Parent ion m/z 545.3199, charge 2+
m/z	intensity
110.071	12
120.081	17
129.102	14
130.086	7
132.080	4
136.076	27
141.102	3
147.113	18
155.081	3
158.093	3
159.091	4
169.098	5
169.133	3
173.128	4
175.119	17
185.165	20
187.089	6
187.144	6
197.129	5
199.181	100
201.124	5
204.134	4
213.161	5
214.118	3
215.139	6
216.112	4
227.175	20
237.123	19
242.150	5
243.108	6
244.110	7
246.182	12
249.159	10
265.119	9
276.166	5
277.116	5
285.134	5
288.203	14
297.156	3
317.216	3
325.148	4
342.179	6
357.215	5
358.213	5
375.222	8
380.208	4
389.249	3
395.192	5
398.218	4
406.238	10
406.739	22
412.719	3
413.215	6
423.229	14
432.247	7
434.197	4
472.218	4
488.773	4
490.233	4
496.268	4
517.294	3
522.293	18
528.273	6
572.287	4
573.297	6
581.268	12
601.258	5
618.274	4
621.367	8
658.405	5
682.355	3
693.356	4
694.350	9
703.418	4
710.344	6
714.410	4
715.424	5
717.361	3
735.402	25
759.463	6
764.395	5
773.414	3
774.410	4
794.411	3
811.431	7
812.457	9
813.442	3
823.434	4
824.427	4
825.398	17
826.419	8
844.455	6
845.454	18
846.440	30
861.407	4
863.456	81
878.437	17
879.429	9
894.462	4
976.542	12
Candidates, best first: {"LIQNVFEVK": "99%"}
Modified residues: none | Elemental formula: C51H84N12O14 | Matched intensity: 48% | From protein: Exocyst complex component 5 (Exoc5, P97878) | Species: Rattus norvegicus | Precursor neutral mass: 1088.625 Da | Stretches of unproven order: none
Assigned peaks: 120.081 is immonium F | 129.102 is y1-H2O | 130.086 is y1-NH3 | 147.113 is y1 | 199.181 is a2 | 214.118 is NV internal | 227.175 is b2 | 242.150 is IQ internal | 243.108 is QN internal | 246.182 is y2 | 277.116 is FE internal | 342.179 is QNV internal | 357.215 is y3-H2O | 375.222 is y3 | 423.229 is y7-H2O^2+ | 488.773 is y8^2+ | 490.233 is NVFE internal | 522.293 is y4 | 621.367 is y5 | 715.424 is b6 | 735.402 is y6 | 844.455 is b7 | 845.454 is y7-H2O | 846.440 is y7-NH3 | 863.456 is y7 | 976.542 is y8

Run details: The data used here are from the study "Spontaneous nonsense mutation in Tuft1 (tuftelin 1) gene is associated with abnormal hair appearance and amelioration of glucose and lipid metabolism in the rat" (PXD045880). The analysed material came from Rattus norvegicus. The sample: strain: BXH6 recombinant inbred; material: liver; genotype: wild type. The digesting enzyme was trypsin. Run on Orbitrap Exploris 480, fragmented with HCD.